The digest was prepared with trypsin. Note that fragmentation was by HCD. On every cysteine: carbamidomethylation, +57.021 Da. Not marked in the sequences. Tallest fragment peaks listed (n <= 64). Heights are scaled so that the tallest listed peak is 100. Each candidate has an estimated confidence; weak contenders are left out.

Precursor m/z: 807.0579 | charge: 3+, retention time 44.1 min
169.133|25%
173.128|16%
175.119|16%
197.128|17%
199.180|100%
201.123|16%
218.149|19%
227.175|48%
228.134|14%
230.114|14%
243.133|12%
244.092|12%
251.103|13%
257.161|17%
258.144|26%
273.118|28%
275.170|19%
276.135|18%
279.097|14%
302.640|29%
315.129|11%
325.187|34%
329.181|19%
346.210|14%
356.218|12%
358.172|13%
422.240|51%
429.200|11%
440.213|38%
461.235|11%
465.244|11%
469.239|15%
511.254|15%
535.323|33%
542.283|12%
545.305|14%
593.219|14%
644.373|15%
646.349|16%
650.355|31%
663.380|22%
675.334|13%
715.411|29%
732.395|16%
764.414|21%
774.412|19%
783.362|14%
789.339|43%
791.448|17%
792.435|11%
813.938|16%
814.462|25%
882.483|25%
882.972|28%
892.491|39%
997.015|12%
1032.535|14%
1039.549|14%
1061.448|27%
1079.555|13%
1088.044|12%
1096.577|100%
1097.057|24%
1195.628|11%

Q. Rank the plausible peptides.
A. SGQPVQDAYDYVGFTQQLFQK (99%)

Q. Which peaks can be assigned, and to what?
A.
- y2-H2O+, 257.161
- y2-NH3+, 258.144
- b3+, 273.118
- y2+, 275.170
- int. QDA, 315.129
- int. QPV, 325.187
- int. TQQ, 358.172
- y3+, 422.240
- int. PVQD, 440.213
- b5+, 469.239
- int. PVQDA, 511.254
- y4+, 535.323
- y5-NH3+, 646.349
- y5+, 663.380
- y6-NH3+, 774.412
- b8+, 783.362
- y6+, 791.448
- y7+, 892.491
- y8+, 1039.549
- b10+, 1061.448
- y9-NH3+, 1079.555
- y9+, 1096.577
Likely interfering peptide: LLEADIHVLDDRLNQVLDQAK (3+, m/z 806.77): y2+ 218.149, b2+ 227.175, y3+ 346.210, b3+ 356.218, y4+ 461.235, b5+ 542.283